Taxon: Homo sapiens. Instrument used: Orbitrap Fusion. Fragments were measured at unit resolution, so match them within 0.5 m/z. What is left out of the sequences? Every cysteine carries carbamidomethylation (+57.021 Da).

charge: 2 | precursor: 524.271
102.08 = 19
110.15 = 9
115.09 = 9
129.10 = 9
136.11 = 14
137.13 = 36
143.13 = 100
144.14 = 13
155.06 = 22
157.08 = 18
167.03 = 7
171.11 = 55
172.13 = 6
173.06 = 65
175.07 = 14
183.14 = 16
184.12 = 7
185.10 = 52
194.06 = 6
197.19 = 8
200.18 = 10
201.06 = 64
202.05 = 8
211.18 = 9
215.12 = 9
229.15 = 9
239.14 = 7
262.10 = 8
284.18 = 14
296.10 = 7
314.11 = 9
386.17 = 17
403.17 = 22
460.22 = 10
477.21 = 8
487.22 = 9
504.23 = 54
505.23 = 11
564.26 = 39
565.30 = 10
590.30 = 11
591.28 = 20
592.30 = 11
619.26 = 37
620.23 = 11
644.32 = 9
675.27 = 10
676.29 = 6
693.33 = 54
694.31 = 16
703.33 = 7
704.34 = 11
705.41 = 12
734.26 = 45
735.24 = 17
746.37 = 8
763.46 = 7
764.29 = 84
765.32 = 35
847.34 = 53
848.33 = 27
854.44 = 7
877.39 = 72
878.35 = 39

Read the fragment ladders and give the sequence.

The precursor appears at m/z 524.271 with charge 2+; its neutral mass is 1046.527 Da.

y-ion series, C-terminus onward, starting at 19.018 (water plus a proton):
y? 185.10: +166.08 = a stretch of undetermined residues
y? 314.11: +129.01 = E
y? 477.21: +163.10 = Y
y? 564.26: +87.05 = S
y? 693.33: +129.07 = E
y? 764.29: +70.96 = A
y? 877.39: +113.10 = L/I
What remains between the final y ion and the whole peptide (MH+)? 170.14 = maybe A + V, or G + L/I; order not shown

b series (read from the N-terminus; start 1.007, a proton):
b2 171.11: +170.10 = maybe A + V, or G + L/I; order not shown
b3 284.18: +113.07 = L/I
b? 734.26: +450.08 = a stretch of undetermined residues
Going from the last b ion to the whole peptide (MH+ minus water): 295.26 = a stretch of undetermined residues

Reading, N- to C-terminus: [170.10]LAESYE[166.08] (unresolved stretches are given as masses). L is written for L/I.

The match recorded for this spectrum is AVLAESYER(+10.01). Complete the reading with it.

170.10 Da is AV, whose residues add up to 170.106.
166.08 Da is R(+10.01), whose residues add up to 166.109.
Whole peptide: calculated 1046.527 Da, measured 1046.527.

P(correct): 0.99
Peaks accounted for: 185.10 = y1; 314.11 = y2; 477.21 = y3; 564.26 = y4; 693.33 = y5; 764.29 = y6; 877.39 = y7; 171.11 = b2; 284.18 = b3; 734.26 = b7; 167.03 = y1-H2O; 296.10 = y2-H2O; 460.22 = y3-NH3; 675.27 = y5-H2O; 746.37 = y6-H2O; 143.13 = a2; 136.11 = Imm-Y; 565.30 = y4 iso1; 694.31 = y5 iso1; 735.24 = b7 iso1; 765.32 = y6 iso1; 878.35 = y7 iso1